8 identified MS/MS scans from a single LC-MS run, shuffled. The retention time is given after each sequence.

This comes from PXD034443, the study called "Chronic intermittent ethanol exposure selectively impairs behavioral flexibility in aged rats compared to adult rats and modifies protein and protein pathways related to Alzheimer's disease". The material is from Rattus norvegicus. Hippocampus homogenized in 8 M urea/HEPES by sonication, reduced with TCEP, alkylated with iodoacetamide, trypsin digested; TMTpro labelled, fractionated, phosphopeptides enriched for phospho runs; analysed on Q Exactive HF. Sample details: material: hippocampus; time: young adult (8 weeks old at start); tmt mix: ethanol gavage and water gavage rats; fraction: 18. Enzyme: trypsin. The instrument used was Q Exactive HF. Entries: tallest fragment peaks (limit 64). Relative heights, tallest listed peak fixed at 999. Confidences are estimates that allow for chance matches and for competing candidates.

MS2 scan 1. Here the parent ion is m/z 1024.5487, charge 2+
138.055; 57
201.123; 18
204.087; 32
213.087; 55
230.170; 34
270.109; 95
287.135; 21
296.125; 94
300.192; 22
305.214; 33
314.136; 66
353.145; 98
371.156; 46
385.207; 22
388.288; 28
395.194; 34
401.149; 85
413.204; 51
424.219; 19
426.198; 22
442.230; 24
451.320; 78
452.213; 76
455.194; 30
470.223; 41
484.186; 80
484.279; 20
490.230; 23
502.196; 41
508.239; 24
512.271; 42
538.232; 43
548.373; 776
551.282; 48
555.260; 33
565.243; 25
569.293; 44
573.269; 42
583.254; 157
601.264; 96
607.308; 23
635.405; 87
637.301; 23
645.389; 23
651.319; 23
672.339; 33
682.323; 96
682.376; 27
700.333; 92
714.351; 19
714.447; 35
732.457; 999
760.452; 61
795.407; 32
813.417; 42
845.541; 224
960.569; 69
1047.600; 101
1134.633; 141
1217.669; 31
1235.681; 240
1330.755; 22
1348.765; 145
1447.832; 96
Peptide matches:
* MGPDTVVITSSDLPSPK[TMTpro] (very strong)
Peak identities: 201.123: internal TV, 213.087: internal PD, 270.109: internal GPD, 296.125: internal PDT-H2O, 300.192: internal TVV, 305.214: tag ion, 314.136: internal PDT, 371.156: internal GPDT, 401.149: b4, 413.204: internal PDTV, 451.320: y1, 484.186: b5-H2O, 502.196: b5, 512.271: internal PDTVV, 548.373: y2, 573.269: a6, 583.254: b6-H2O, 601.264: b6, 635.405: y3, 672.339: a7, 682.323: b7-H2O, 700.333: b7, 714.447: y4-H2O, 732.457: y4, 795.407: b8-H2O, 813.417: b8, 845.541: y5, 960.569: y6, 1047.600: y7, 1134.633: y8, 1217.669: y9-H2O, 1235.681: y9, 1330.755: y10-H2O, 1348.765: y10, 1447.832: y11
Retention time: 72.2 min

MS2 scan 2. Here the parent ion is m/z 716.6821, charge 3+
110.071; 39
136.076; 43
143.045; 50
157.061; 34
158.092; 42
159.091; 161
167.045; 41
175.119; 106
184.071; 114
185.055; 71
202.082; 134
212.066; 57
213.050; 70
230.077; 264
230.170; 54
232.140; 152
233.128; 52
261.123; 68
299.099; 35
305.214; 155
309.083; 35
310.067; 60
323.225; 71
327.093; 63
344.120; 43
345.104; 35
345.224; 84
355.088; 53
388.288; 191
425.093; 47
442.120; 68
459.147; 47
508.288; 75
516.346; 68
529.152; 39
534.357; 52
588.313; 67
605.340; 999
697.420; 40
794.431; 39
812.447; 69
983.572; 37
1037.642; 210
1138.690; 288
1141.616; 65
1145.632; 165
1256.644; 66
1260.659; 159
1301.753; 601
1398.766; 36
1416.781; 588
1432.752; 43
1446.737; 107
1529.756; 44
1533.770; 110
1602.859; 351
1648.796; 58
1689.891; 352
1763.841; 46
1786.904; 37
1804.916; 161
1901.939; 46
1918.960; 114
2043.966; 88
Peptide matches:
* NDNDSWDYTK[TMTpro]PYLGR (very strong)
Peak identities: 136.076: imm. Y, 158.092: y1-NH3, 159.091: imm. W, 175.119: y1, 202.082: a2, 212.066: b2-H2O, 213.050: b2-NH3, 230.077: b2, 232.140: y2, 233.128: internal PY-CO, 261.123: internal PY, 305.214: tag ion, 327.093: b3-NH3, 344.120: b3, 345.104: internal DND, 345.224: y3, 442.120: b4-NH3, 459.147: b4, 508.288: y4, 516.346: internal TK[TMTpro]-H2O, 529.152: b5-NH3, 534.357: internal TK[TMTpro], 588.313: y5-NH3, 605.340: y5, 697.420: internal YTK[TMTpro], 812.447: internal DYTK[TMTpro], 1037.642: y6, 1138.690: y7, 1301.753: y8, 1398.766: y9-H2O, 1416.781: y9, 1602.859: y10, 1689.891: y11, 1786.904: y12-H2O, 1804.916: y12, 1901.939: y13-NH3, 1918.960: y13
Retention time: 56.5 min

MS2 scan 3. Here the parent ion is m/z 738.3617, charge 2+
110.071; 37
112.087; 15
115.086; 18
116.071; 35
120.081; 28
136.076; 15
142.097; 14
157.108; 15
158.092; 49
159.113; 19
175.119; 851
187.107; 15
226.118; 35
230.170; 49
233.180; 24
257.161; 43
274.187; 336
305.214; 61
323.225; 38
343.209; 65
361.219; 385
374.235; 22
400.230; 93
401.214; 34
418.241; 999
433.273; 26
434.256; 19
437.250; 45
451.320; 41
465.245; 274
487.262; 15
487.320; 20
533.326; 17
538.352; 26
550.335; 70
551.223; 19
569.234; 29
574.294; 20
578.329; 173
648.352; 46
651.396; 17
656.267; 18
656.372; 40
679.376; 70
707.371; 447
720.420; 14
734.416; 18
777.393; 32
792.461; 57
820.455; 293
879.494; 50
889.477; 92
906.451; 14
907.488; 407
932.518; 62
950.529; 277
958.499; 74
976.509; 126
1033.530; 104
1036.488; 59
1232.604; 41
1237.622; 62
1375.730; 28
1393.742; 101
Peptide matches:
* [TMTpro]-C[Carbamidomethyl]IELSC[Trioxidation]GSVR (strong)
Peak identities: 112.087: imm. R-NH3, 157.108: y1-H2O, 158.092: y1-NH3, 159.113: internal SV-CO, 175.119: y1, 187.107: internal SV, 257.161: y2-NH3, 274.187: y2, 305.214: tag ion, 343.209: y3-H2O, 361.219: y3, 400.230: y4-H2O, 401.214: y4-NH3, 418.241: y4, 437.250: a1, 465.245: b1, 550.335: a2, 551.223: y5-H2O, 569.234: y5, 578.329: b2, 656.267: y6, 679.376: a3, 707.371: b3, 792.461: a4, 820.455: b4, 879.494: a5, 889.477: b5-H2O, 907.488: b5
Retention time: 60.5 min

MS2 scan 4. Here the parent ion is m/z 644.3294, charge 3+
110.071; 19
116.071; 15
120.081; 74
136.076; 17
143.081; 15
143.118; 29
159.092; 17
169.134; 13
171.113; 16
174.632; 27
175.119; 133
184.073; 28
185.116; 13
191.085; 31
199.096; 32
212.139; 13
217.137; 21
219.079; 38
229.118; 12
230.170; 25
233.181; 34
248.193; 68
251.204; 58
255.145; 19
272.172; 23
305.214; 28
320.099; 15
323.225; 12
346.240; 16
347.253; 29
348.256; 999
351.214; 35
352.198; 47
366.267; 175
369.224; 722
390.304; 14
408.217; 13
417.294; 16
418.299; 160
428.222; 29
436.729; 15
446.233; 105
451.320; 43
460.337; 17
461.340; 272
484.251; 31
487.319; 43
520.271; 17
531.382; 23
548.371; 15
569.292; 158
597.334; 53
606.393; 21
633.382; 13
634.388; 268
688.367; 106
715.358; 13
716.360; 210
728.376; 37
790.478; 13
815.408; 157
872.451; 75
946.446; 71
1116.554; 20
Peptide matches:
* [TMTpro]-LC[Trioxidation]FVGLMSMIDPPR (strong)
Peak identities: 120.081: imm. F, 143.118: internal GL-CO, 171.113: internal GL, 175.119: y1, 185.116: y3^2, 191.085: internal MS-CO, 219.079: internal MS, 229.118: internal ID, 255.145: y2-NH3, 272.172: y2, 305.214: tag ion, 351.214: y3-H2O, 352.198: y3-NH3, 369.224: y3, 390.304: a1, 418.299: b1, 484.251: y4, 569.292: b2, 597.334: y5, 688.367: a3, 716.360: b3, 728.376: y6, 815.408: y7, 872.451: b5, 946.446: y8
Retention time: 108.7 min

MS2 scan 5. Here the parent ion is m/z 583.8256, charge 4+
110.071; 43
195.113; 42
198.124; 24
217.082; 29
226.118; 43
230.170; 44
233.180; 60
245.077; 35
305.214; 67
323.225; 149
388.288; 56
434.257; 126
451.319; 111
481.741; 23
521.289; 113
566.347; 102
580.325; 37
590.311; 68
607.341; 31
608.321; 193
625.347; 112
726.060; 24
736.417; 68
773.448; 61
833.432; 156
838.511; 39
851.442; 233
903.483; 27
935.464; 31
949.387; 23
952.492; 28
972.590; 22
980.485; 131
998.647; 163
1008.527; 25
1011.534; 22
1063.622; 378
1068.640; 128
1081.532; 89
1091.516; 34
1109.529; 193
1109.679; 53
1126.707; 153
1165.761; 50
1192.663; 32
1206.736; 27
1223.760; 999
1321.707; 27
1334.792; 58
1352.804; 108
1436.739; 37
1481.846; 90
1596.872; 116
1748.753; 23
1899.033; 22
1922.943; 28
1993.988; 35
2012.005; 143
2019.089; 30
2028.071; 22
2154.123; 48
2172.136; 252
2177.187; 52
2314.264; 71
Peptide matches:
* ESSK[TMTpro]DEEPQK[TMTpro]DK[TMTpro] (very strong)
Peak identities: 198.124: internal PQ-CO, 217.082: b2, 226.118: internal PQ, 245.077: internal DE, 305.214: tag ion, 451.319: y1, 481.741: b6-H2O^2, 566.347: y2, 736.417: b4, 773.448: internal PQK[TMTpro]D, 833.432: b5-H2O, 851.442: b5, 952.492: a6, 980.485: b6, 998.647: y3, 1081.532: a7, 1091.516: b7-H2O, 1109.529: b7, 1109.679: y4-NH3, 1126.707: y4, 1206.736: y5-NH3, 1223.760: y5, 1334.792: y6-H2O, 1352.804: y6, 1481.846: y7, 1596.872: y8
Retention time: 25.5 min

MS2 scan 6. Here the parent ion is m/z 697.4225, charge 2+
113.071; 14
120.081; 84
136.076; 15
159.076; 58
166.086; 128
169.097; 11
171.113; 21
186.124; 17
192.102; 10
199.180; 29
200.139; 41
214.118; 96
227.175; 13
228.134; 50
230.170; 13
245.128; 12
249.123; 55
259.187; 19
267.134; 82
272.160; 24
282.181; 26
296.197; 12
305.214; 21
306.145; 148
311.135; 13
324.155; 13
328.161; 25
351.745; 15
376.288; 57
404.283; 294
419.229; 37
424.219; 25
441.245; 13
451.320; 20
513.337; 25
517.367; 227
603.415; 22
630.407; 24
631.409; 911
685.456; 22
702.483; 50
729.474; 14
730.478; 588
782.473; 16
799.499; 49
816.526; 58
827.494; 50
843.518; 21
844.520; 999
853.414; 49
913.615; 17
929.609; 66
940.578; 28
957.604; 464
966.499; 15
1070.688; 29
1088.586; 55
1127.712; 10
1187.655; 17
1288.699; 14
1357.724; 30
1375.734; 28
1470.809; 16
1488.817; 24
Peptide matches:
* [TMTpro]-VINVNLIGTF (very strong)
Peak identities: 120.081: imm. F, 159.076: internal GT, 166.086: y1, 171.113: internal IG, 186.124: internal NV-CO, 199.180: internal LI-CO, 200.139: internal IN-CO, 214.118: internal NV, 227.175: internal LI, 228.134: internal IN, 249.123: y2-H2O, 267.134: y2, 272.160: internal IGT, 305.214: tag ion, 306.145: y3-H2O, 324.155: y3, 328.161: internal NVN, 376.288: a1, 404.283: b1, 419.229: y4-H2O, 441.245: internal INVN, 517.367: b2, 603.415: a3, 631.409: b3, 702.483: a4, 730.478: b4, 816.526: a5, 827.494: b5-NH3, 844.520: b5, 929.609: a6, 940.578: b6-NH3, 957.604: b6, 1070.688: b7, 1127.712: b8
Retention time: 104.6 min

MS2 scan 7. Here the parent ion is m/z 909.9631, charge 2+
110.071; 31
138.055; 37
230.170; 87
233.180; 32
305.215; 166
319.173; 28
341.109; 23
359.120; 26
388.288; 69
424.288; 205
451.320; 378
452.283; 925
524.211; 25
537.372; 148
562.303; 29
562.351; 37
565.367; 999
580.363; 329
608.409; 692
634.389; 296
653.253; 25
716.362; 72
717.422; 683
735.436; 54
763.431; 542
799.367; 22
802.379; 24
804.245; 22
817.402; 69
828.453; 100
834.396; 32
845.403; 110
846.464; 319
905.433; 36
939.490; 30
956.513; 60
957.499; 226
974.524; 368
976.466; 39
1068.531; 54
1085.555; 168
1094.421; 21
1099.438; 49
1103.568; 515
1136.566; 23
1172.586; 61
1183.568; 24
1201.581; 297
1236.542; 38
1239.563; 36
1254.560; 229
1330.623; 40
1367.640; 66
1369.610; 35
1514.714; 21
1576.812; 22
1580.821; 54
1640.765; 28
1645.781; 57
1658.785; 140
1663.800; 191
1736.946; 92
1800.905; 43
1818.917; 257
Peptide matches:
* [TMTpro]-FIC[Trioxidation]EQEHEK[TMTpro] (strong)
Peak identities: 110.071: imm. H, 305.215: tag ion, 424.288: a1, 451.320: y1, 452.283: b1, 524.211: internal EQEH, 537.372: a2, 562.351: y2-H2O, 565.367: b2, 580.363: y2, 716.362: b3, 717.422: y3, 828.453: y4-H2O, 845.403: b4, 846.464: y4, 956.513: y5-H2O, 957.499: y5-NH3, 974.524: y5, 1085.555: y6-H2O, 1103.568: y6, 1236.542: y7-H2O, 1239.563: b7, 1254.560: y7, 1367.640: y8, 1818.917: precursor
Retention time: 51.0 min

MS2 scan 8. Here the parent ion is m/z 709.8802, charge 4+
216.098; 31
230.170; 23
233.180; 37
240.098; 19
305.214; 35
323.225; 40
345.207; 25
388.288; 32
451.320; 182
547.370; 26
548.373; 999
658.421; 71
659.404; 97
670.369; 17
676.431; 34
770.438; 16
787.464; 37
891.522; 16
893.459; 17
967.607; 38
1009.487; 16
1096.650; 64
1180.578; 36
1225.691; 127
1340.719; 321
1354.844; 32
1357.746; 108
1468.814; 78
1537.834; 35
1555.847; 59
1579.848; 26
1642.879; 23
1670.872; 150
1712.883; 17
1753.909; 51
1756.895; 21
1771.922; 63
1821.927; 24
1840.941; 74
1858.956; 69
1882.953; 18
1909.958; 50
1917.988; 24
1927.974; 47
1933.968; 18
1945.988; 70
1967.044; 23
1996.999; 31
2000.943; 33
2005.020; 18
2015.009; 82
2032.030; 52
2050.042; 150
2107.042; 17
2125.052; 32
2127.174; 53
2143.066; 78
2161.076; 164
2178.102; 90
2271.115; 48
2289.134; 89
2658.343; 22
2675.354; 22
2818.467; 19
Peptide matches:
* TEK[TMTpro]EEDK[TMTpro]SDTSSSQQPK[TMTpro] (very strong)
Peak identities: 216.098: internal SQ, 305.214: tag ion, 451.320: y1, 548.373: y2, 658.421: y3-H2O, 659.404: y3-NH3, 676.431: y3, 787.464: y4-NH3, 891.522: y5, 1468.814: b7, 1537.834: b8-H2O, 1555.847: b8, 1642.879: a9, 1670.872: b9, 1753.909: b10-H2O, 1771.922: b10, 1840.941: b11-H2O, 1858.956: b11, 1917.988: a12, 1927.974: b12-H2O, 1945.988: b12, 2015.009: b13-H2O, 2143.066: b14-H2O, 2161.076: b14, 2271.115: b15-H2O, 2289.134: b15
Retention time: 25.2 min